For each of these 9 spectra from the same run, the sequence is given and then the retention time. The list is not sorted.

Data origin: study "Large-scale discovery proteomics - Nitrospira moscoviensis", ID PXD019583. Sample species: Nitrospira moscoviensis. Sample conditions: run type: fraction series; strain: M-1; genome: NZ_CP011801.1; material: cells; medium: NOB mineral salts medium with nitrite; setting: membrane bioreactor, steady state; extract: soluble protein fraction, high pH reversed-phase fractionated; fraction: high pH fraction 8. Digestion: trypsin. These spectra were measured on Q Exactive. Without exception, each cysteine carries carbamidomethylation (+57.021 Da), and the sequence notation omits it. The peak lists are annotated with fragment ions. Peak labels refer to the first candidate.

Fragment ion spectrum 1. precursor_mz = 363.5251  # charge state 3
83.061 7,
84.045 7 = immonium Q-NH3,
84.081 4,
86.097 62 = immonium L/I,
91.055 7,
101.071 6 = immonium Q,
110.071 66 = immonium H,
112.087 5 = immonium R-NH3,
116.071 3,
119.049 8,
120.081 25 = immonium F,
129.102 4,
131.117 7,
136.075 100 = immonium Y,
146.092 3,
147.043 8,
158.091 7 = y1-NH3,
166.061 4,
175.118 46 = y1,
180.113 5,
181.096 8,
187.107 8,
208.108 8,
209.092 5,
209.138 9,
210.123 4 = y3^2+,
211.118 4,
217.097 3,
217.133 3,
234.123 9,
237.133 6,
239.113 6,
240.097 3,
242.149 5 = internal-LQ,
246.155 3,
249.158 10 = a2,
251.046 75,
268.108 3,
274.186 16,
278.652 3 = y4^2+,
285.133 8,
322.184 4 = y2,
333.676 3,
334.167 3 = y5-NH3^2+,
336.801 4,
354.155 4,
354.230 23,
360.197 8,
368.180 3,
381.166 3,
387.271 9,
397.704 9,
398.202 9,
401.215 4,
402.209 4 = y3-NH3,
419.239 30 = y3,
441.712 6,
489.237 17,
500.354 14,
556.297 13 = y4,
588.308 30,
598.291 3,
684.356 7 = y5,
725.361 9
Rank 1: YLQQHPFR
Probability correct: 0.99
Probable co-eluting peptide: VNFHVENAR (3+, m/z 362.52): y2 246.16, y3 360.20, y4 489.24, y5 588.31, y6 725.36
tR = 20.5 min

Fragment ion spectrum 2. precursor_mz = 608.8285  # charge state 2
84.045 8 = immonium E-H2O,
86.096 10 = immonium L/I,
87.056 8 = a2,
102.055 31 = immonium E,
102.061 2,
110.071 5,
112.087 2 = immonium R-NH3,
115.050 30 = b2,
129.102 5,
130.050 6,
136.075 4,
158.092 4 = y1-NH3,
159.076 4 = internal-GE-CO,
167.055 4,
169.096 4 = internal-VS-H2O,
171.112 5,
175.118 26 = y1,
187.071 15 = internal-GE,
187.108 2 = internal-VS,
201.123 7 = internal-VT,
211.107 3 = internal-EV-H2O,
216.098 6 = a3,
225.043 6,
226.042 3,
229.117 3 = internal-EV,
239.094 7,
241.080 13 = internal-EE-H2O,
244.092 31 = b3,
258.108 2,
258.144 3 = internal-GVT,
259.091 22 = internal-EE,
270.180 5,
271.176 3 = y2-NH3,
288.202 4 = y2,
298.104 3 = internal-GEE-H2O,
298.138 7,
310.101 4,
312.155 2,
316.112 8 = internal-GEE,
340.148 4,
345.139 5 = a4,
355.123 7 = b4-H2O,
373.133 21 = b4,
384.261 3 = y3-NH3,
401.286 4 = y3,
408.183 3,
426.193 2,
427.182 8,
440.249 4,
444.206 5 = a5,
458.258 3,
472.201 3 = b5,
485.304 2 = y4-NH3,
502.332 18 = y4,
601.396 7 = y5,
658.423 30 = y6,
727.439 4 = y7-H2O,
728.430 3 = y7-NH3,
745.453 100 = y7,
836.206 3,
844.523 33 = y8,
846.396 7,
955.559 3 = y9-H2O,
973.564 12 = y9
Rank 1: GGEEVSGVTLLR
Probability correct: 0.99
tR = 49.0 min

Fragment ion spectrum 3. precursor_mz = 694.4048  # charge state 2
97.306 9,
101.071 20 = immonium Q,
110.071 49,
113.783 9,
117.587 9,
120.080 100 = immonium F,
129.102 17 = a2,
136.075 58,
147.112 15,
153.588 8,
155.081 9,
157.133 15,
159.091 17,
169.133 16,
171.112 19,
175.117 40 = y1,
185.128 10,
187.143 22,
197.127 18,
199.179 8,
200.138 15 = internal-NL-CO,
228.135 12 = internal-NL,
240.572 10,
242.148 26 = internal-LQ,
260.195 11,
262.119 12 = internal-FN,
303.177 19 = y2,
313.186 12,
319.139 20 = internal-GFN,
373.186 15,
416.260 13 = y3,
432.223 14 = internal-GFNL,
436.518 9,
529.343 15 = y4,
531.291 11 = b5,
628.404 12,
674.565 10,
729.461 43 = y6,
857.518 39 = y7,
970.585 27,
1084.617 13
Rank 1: VGFNLQTVLIQR
Probability correct: 0.99
tR = 79.3 min

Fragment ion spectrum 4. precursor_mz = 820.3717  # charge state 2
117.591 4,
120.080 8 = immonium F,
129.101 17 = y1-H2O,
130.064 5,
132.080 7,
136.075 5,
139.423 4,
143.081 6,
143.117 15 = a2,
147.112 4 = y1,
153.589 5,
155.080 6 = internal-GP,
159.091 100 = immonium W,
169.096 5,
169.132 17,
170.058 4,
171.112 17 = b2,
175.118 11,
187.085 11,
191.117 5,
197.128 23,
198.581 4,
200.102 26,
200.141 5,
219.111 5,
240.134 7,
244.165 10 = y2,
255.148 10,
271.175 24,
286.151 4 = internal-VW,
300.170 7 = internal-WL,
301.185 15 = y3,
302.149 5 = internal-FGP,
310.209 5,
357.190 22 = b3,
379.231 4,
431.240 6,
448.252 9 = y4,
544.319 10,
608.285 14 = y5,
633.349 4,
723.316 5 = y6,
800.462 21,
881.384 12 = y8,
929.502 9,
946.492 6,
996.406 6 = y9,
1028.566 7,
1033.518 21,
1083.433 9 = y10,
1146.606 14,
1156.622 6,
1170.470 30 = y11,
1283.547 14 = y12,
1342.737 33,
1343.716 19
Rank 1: AVWLSSDSADCFGPK
Probability correct: 0.99
Probable co-eluting peptide: AAGVPVLSSTVDIANAR (2+, m/z 820.95): b2 143.08, y1 175.12, b3 200.10, y5 544.32, y9 946.49, y10 1033.52, y11 1146.61
tR = 65.5 min

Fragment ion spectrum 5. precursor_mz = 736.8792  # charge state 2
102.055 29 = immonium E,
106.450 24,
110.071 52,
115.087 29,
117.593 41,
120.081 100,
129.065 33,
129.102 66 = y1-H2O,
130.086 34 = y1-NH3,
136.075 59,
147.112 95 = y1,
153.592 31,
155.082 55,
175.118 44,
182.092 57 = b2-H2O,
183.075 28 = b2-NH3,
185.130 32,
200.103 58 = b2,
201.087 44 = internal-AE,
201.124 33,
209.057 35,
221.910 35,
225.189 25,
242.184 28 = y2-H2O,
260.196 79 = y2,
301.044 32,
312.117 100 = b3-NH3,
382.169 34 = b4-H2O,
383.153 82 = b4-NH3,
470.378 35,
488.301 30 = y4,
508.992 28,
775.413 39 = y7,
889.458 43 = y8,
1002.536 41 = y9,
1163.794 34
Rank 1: QAEAALNSAELDLK
Probability correct: 0.99
tR = 52.4 min

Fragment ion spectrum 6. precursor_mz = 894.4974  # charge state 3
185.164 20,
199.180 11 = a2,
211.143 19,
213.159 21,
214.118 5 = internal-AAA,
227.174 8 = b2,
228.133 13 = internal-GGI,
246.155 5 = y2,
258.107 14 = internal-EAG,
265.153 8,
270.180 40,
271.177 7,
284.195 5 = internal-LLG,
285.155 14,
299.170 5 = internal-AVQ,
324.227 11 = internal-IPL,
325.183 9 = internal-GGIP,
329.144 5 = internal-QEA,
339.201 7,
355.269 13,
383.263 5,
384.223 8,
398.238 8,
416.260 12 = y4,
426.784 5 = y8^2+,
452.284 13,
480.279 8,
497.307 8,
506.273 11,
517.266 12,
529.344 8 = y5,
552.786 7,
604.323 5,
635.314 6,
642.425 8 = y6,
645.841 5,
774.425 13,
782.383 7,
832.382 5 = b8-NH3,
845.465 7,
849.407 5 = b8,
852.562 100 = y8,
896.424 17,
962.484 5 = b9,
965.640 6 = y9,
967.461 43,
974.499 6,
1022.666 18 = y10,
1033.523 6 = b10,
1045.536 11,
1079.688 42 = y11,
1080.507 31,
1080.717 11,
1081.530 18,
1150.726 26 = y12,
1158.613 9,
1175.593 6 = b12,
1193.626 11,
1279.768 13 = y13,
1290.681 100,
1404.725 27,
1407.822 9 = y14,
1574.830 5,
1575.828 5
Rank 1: IINSNSYGIAAAVQEAGGIPLLLGIAR
Probability correct: 0.99
tR = 104.2 min

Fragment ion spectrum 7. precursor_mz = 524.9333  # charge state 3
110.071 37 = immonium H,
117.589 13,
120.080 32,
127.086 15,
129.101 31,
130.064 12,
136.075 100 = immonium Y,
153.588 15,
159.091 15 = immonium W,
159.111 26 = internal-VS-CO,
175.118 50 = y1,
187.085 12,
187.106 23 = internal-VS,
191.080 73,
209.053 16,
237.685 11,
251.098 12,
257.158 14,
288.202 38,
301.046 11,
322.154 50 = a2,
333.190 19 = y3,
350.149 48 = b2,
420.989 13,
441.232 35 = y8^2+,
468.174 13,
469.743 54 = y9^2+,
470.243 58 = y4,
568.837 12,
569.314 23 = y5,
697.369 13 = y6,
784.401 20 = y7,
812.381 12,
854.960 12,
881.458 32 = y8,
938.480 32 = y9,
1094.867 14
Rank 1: YWVSVGPSQVHASR
Probability correct: 0.99
tR = 44.7 min

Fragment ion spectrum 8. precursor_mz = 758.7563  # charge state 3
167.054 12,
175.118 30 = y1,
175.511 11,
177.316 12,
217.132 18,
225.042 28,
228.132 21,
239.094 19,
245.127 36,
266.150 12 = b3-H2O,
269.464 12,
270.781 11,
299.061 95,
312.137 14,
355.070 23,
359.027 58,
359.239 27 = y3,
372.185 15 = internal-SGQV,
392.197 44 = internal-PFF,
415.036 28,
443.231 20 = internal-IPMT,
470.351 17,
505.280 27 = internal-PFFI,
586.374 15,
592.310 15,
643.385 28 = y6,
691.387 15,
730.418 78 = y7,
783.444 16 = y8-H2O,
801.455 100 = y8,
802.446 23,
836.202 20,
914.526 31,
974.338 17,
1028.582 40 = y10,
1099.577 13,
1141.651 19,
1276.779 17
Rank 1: VSPFFIPMTIINLASGQVAIR
Probability correct: 0.99
tR = 106.3 min

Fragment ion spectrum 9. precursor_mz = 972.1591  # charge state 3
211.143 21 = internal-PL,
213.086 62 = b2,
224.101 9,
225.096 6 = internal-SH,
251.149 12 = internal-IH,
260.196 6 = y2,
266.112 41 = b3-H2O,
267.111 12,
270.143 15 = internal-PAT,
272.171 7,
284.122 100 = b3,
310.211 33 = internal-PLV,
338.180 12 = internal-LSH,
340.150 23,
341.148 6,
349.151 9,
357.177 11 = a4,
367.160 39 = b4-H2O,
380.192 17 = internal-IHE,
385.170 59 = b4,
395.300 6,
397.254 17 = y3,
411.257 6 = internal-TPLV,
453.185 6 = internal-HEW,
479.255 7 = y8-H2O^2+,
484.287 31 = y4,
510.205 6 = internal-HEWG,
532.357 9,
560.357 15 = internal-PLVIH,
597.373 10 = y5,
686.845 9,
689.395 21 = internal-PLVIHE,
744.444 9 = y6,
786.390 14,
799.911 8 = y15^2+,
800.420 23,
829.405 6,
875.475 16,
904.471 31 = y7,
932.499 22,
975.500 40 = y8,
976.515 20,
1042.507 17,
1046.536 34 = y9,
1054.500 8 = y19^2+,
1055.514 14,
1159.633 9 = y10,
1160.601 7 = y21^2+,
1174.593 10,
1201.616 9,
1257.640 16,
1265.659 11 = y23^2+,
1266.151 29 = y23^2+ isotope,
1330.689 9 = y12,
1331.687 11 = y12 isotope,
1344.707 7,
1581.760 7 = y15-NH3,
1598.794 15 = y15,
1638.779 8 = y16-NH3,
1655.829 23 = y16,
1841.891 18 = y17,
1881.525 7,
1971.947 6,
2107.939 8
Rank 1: DPATPLVIHEWGPGNGNLAACFLSHLK
Probability correct: 0.99
tR = 99.7 min